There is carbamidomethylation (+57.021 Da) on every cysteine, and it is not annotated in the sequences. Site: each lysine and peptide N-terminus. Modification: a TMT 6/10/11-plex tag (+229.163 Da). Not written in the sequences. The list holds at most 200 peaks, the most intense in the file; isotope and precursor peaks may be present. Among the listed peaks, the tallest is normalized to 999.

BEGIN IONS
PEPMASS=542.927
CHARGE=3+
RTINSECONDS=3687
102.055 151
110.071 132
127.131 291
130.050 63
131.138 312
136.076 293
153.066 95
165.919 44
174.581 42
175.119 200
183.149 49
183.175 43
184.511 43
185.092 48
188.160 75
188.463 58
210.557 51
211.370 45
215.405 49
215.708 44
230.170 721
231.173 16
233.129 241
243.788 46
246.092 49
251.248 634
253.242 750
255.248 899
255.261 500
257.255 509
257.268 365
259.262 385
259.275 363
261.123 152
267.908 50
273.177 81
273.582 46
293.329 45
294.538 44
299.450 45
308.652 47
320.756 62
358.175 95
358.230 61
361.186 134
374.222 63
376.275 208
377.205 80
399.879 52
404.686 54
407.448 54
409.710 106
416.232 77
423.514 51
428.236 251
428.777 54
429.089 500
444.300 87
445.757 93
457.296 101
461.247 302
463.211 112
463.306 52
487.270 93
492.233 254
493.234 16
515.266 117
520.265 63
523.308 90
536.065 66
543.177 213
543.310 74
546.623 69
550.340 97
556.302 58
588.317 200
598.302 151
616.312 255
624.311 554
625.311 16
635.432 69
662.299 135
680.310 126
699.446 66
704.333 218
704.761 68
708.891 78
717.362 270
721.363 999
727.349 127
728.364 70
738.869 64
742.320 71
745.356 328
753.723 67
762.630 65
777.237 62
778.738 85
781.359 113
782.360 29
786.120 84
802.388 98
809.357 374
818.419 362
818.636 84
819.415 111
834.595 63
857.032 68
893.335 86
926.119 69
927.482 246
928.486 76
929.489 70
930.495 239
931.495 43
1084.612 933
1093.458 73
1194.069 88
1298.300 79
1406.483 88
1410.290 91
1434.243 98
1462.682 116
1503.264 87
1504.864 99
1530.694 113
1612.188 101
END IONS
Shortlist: {"M[Oxidation]DSTEPPYSQAR": "very high, 99%"}
Mods: oxidation on M1
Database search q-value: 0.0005
Fragment ions: y1 +R (175.12); y4 +SQA (461.25); y5 +Y (624.31); y6 +P (721.36); y6^2 (361.19); y7 +P (818.42); y7^2 (409.71); b1 +M[Oxidation] (377.21); b2 +D (492.23); b4 +ST (680.31); b5 +E (809.36); y6-NH3 (704.33); b2-CH4SO (428.24); b3-CH4SO (515.27); b4-CH4SO (616.31); b4-H2O (662.30); b5-CH4SO (745.36); a5 (781.36); internal-PPY (358.18); imm. E (102.06); imm. Y (136.08); tag ion (230.17); tag reporter (127.13); tag reporter (131.14); tag ion+i (231.17); b2+i (493.23); y5+i (625.31); a5+i (782.36)

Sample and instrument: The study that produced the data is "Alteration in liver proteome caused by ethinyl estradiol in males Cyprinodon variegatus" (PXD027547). Source organism: Cyprinodon variegatus. The sample: run type: fraction series; material: liver; sex: male; TMT mix: 5 ethinyl estradiol 100 ng/L pools and 5 solvent control (DMSO) pools; time: 7 days exposure. The peptides result from digestion with trypsin. Data were collected on LTQ Orbitrap Elite.